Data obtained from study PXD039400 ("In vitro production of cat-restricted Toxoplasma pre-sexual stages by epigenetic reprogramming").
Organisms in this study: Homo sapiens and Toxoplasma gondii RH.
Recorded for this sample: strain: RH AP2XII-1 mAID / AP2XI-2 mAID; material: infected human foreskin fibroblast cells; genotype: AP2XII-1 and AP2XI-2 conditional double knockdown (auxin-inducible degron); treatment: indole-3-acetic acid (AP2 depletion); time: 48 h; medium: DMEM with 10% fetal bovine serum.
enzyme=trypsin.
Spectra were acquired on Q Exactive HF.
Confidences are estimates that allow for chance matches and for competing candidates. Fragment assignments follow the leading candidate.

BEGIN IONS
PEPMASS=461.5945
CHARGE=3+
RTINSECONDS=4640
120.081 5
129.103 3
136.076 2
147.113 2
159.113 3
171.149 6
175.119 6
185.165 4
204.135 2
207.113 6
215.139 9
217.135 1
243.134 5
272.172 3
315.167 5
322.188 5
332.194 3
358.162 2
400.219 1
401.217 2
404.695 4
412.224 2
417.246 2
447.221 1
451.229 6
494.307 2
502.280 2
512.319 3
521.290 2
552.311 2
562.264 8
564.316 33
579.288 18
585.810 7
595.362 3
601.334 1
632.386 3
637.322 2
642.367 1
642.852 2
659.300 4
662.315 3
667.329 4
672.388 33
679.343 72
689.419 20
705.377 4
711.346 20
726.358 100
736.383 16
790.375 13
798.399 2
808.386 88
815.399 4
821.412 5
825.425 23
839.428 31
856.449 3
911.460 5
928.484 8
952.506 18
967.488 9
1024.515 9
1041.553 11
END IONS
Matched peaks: y1 (147.11) | y2 (204.14) | y3 (332.19) | y4 (447.22) | y6 (659.30) | y7 (815.40) | y8 (928.48) | y9^2+ (521.29) | y10^2+ (585.81) | y1-18 (129.10) | y3-17 (315.17) | y8-17 (911.46) | a2 (185.17)
Best match: VLELLRPDDQGK
Probability correct: 90%
Chemical formula: C60H103N17O20 | Explained intensity: 8% | Bonds covered: 9 of 11 | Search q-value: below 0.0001 | Protein match: Putative splicing factor 3b, subunit 3 (BN1205_024620, B9PGZ9) | Position in protein: 38-49 | Organism: Toxoplasma gondii | Residues the ladder does not order: V1-L2, P7-D8